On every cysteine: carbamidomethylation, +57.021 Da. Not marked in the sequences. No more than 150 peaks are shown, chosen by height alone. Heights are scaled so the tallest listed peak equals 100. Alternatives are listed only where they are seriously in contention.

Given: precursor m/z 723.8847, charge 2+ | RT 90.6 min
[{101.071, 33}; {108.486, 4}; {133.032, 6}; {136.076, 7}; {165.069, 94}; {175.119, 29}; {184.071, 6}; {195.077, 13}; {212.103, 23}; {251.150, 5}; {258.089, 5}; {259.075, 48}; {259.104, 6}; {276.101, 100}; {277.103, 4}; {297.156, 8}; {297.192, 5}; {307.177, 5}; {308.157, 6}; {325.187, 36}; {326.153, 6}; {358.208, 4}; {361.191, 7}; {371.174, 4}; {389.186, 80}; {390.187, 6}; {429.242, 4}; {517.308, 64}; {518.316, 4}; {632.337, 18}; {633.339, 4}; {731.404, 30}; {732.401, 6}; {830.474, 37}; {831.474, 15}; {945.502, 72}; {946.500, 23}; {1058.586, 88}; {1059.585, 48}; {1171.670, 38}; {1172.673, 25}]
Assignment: M(ox)QILDVVDAASLR
Probability correct: 0.99
Elemental formula: C61H107N17O21S
Calculated monoisotopic mass: 1445.7548 Da
Error: +0.0 ppm
Cleavages seen: 8 of 12
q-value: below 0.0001
Neutral mass: 1445.755 Da
Interpreted peaks: [(276.101, "b2"), (1058.586, "y10"), (389.186, "b3"), (945.502, "y9"), (517.308, "y5"), (1059.585, "y10 M+1"), (259.075, "b2-NH3"), (1171.670, "y11"), (830.474, "y8"), (325.187, "b3-CH4SO"), (101.071, "Q immonium"), (731.404, "y7"), (175.119, "y1"), (1172.673, "y11 M+1"), (946.500, "y9 M+1"), (212.103, "b2-CH4SO"), (632.337, "y6"), (831.474, "y8 M+1"), (361.191, "a3"), (732.401, "y7 M+1"), (390.187, "b3 M+1"), (308.157, "y6-NH3^2"), (258.089, "b2-H2O"), (277.103, "b2 M+1"), (358.208, "y3-NH3"), (518.316, "y5 M+1"), (633.339, "y6 M+1"), (371.174, "b3-H2O"), (429.242, "y4-NH3")]

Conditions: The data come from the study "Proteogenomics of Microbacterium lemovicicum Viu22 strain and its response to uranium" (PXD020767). The sample originates from Microbacterium sp. LEw-1055. Sample conditions: strain: Viu22. Cleavage enzyme: trypsin. Acquisition instrument: Q Exactive HF.